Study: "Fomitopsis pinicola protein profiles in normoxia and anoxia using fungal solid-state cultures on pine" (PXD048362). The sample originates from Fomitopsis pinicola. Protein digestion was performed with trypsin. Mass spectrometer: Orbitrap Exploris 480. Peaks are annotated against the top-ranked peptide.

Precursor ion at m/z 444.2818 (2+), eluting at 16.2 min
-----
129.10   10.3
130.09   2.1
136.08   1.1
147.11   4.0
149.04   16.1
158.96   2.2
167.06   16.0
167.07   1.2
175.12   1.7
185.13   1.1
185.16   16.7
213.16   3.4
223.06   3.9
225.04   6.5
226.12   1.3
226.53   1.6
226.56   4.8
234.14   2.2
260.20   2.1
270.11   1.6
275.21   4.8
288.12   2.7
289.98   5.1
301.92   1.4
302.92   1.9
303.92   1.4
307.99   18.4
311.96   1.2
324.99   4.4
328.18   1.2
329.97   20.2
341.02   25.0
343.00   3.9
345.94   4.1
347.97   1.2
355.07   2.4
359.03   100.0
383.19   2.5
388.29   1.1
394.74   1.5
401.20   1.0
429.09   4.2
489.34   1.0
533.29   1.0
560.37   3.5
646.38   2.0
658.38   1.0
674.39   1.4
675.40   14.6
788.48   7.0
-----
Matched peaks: 147.11 -> y1 | 275.21 -> y2 | 388.29 -> y3 | 489.34 -> y4 | 560.37 -> y5 | 675.40 -> y6 | 788.48 -> y7 | 394.74 -> y7++ | 213.16 -> b2 | 328.18 -> b3 | 129.10 -> y1-H2O | 130.09 -> y1-NH3 | 658.38 -> y6-NH3 | 185.16 -> a2
Proposed peptide: VLDATIKK
How sure: near certain
Elemental formula: C40H74N10O12 | Theoretical neutral mass: 886.5488 Da | Backbone bonds with an ion: 7 of 7 | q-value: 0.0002 | Neutral mass: 886.549 Da | Residues the ladder does not order: none